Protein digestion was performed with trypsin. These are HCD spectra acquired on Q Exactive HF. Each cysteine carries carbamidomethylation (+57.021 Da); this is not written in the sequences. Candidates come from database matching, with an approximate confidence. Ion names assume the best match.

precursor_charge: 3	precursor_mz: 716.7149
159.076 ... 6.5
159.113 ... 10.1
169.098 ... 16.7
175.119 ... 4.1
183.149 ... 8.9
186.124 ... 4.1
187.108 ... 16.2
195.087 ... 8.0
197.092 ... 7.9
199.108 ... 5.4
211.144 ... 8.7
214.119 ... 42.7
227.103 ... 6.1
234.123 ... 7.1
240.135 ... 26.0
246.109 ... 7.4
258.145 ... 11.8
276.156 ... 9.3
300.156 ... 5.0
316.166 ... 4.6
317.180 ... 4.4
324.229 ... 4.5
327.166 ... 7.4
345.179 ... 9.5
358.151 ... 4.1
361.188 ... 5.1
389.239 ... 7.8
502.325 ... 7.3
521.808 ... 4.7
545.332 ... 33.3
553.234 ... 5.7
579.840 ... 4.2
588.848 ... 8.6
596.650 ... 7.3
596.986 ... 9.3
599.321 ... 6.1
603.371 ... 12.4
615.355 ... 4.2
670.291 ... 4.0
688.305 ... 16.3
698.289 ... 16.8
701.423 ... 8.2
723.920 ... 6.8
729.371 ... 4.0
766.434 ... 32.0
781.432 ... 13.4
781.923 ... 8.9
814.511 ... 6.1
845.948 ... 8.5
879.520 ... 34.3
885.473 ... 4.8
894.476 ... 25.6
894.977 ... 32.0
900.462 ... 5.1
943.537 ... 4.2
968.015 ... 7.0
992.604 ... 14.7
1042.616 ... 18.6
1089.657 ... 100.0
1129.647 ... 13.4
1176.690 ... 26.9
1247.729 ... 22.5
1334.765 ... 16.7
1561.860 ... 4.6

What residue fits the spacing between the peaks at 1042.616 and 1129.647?
The match is serine (S): gap 87.031, residue mass 87.032.

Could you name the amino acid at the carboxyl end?
K, lysine.

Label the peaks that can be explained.
y2 +EK (276.16) | y3 +L (389.24) | y4 +L (502.33) | y9 (1042.62) | y9²⁺ (521.81) | y10 +S (1129.65) | y13²⁺ +GFL (723.92) | y14 +N(deam) (1561.86) | y14²⁺ (781.43) | y15²⁺ +E (845.95) | y16²⁺ +P (894.48) | y16³⁺ (596.65) | y17²⁺ +F (968.02) | b2 +VN (214.12) | b3 +F (361.19) | y2-H2O (258.15) | y16-H2O²⁺ (885.47) | b2-NH3 (197.09) | a2 (186.12) | y16³⁺ 13C (596.99) | y16²⁺ 13C (894.98)

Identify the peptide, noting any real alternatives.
{"VNFPEN(deam)GFLSPDKLSLLEK": "98%"}